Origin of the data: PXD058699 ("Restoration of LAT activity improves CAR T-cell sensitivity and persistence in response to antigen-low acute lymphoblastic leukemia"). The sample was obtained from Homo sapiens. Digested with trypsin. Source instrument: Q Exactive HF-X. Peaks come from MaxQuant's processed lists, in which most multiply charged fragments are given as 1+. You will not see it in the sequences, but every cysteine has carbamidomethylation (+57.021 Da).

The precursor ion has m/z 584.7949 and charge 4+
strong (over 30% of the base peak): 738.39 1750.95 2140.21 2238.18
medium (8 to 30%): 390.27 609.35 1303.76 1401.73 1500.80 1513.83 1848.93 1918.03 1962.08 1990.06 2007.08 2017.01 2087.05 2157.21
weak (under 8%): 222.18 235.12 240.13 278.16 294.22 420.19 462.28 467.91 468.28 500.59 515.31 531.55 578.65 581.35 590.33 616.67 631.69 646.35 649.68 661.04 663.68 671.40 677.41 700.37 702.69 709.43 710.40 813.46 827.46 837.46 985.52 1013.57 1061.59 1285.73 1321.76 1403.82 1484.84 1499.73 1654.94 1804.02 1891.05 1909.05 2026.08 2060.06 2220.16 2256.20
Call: R(+6)DLAFEVPER(+6)GS(ph)R(+6)PAS(ph)PAAK(+4)
Reliability: 90%
Error: -0.8 ppm
Matched intensity: 23%
Cleavages seen: 7 of 19
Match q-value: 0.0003
Protein match: KAT8 regulatory NSL complex subunit 3 (KANSL3, Q9P2N6)
Organism: Homo sapiens
Identified fragments: 222.18 y2, 240.13 int PAA, 278.16 b2, 390.27 y4, 462.28 b4, 581.35 a5, 609.35 b5, 738.39 b6, 837.46 b7, 1401.73 y13-H3PO4, 1500.80 y14-H3PO4, 1513.83 b13-H3PO4, 1848.93 b16-H3PO4, 2017.01 b18-H3PO4